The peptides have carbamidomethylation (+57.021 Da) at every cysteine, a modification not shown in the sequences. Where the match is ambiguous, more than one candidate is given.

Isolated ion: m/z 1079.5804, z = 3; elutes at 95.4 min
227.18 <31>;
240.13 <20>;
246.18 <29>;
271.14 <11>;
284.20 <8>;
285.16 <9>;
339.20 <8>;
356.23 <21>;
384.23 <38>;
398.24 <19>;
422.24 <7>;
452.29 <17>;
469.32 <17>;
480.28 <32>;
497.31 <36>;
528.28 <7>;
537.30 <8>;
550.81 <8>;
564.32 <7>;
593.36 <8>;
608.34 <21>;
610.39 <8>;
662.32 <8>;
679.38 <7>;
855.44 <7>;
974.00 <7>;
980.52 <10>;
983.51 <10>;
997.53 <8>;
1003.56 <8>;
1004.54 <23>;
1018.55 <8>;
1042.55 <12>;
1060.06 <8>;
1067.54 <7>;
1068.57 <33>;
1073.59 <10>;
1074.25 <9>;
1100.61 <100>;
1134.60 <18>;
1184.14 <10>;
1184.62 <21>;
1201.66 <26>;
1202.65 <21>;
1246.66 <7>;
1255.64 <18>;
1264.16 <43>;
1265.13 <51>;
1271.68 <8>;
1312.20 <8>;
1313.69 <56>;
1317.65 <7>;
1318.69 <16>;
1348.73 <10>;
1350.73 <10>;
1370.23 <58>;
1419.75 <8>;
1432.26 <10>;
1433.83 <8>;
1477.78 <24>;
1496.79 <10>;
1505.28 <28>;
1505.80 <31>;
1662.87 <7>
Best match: LLGNVLVCVLAHHFGKEFTPPVQAAYQKV picked at isotope +1
P(correct): 90%
PTMs: only the fixed ones; Chemical formula: C151H235N39O38S; Calculated monoisotopic mass: 3234.7376 Da; Matched intensity: 71%; Bond coverage: 20 of 28; Order taken from the database: L10-A11, H13-F14, G15-K16, P21-Q23, Y26-Q27, K28-V29
Fragment annotation: 227.18 = b2, 246.18 = y2, 271.14 = internal GNV, 284.20 = b3, 285.16 = internal LGN, 356.23 = y3-H2O, 384.23 = internal LGNV, 398.24 = b4, 422.24 = internal PPVQ, 480.28 = b5-NH3, 497.31 = b5, 537.30 = y4, 550.81 = y10²⁺, 564.32 = internal PPVQAA, 593.36 = b6-NH3, 608.34 = y5, 610.39 = b6, 679.38 = y6, 974.00 = y17²⁺, 1003.56 = y9, 1042.55 = y18²⁺, 1060.06 = b19-NH3²⁺, 1068.57 = b19²⁺, 1073.59 = p-NH3³⁺, 1100.61 = y10, 1134.60 = y20²⁺, 1184.14 = y21²⁺, 1184.62 = y11-NH3, 1201.66 = y11, 1255.64 = y22-NH3²⁺, 1264.16 = y22²⁺, 1313.69 = y23²⁺, 1348.73 = y12, 1370.23 = y24²⁺, 1419.75 = y25²⁺, 1477.78 = y13, 1496.79 = y27-NH3²⁺, 1505.28 = y27²⁺, 1662.87 = y15

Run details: This sample is of Homo sapiens origin. Precursors were fragmented using HCD.